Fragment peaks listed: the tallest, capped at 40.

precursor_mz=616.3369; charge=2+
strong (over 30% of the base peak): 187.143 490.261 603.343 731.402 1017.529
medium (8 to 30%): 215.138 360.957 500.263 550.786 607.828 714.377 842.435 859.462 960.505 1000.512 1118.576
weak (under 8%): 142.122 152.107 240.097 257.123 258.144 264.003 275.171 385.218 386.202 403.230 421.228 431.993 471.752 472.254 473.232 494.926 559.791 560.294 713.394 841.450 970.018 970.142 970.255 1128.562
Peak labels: 187.143 a2, 215.138 b2, 257.123 internal QQ, 258.144 y2-NH3, 275.171 y2, 385.218 y3-H2O, 386.202 y3-NH3, 403.230 y3, 421.228 y7-H2O++, 471.752 y8-H2O++, 472.254 y4-H2O, 473.232 y4-NH3, 490.261 y4, 500.263 y9-H2O++, 550.786 y10-H2O++, 559.791 y10++, 560.294 y10++ iso1, 603.343 y5, 713.394 y6-H2O, 714.377 y6-NH3, 731.402 y6, 841.450 y7-H2O, 842.435 y7-NH3, 859.462 y7, 960.505 y8, 1000.512 y9-NH3, 1017.529 y9, 1118.576 y10
Likeliest peptide: LTGTQQLSQQK (confidence 0.99)
Modified residues: none | Elemental formula: C51H90N16O19 | Explained intensity: 87% | Cleavages seen: 9 of 10 | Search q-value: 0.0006 | Protein's organism: Spironucleus salmonicida | Order taken from the database: Q10-K11

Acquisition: Sample organism: Spironucleus salmonicida. The proteins were cleaved with trypsin. Analysis was carried out on Orbitrap Fusion Lumos.